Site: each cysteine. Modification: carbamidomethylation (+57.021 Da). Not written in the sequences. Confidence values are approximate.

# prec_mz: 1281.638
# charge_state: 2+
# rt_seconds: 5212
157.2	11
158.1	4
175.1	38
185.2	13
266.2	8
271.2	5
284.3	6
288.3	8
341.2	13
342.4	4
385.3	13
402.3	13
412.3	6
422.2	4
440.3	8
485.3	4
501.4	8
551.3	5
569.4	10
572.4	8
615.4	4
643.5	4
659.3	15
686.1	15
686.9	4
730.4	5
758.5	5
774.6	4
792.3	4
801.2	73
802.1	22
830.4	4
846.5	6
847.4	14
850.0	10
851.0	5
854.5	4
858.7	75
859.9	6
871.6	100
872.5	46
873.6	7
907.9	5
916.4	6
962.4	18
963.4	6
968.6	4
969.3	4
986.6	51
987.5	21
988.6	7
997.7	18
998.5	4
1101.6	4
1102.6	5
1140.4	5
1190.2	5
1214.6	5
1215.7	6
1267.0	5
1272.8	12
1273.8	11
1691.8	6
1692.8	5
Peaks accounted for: 175.1 y1 | 288.3 y2 | 402.3 y3 | 501.4 y4 | 572.4 y5 | 659.3 y6 | 758.5 y7 | 871.6 y8 | 986.6 y9 | 1101.6 y10 | 1214.6 y11 | 686.1 y12²⁺ | 801.2 y14²⁺ | 858.7 y15²⁺ | 997.7 y17²⁺ | 185.2 b2 | 284.3 b3 | 341.2 b4 | 440.3 b5 | 569.4 b6 | 847.4 b8 | 962.4 b9 | 1691.8 b15 | 846.5 b15²⁺ | 271.2 y2-NH3 | 385.3 y3-NH3 | 854.5 y8-NH3 | 968.6 y9-H2O | 1102.6 y19-H2O²⁺ | 266.2 b3-H2O | 422.2 b5-H2O | 551.3 b6-H2O | 830.4 b8-NH3 | 412.3 a5 | 157.2 a2 or y1-H2O | 1272.8 precursor-H2O²⁺ | 872.5 y8 M+1 | 963.4 b9 M+1 | 987.5 y9 M+1 | 1692.8 b15 M+1
Proposed peptide: SPVGVEYDDTERLDDLVSAVNIR
Match confidence: secure
Mods: none
Monoisotopic mass: 2561.2609 Da
Bond coverage: 19 of 22
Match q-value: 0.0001
Protein: Putative major capsid protein (SPN3US_0075, G5DEG8)
Protein positions: 474-496
Measured neutral mass: 2561.261 Da
Order not shown by the fragments: S1-P2, Y7-D8, T10-E11

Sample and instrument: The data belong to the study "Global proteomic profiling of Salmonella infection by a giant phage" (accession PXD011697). The material is from Salmonella phage SPN3US. Sample details: material: cells; medium: M9CA medium with glucose. Enzymatic digestion was performed using trypsin. The measurements were made on Orbitrap Fusion Lumos. The fragment scans are low resolution (about ±0.5 m/z).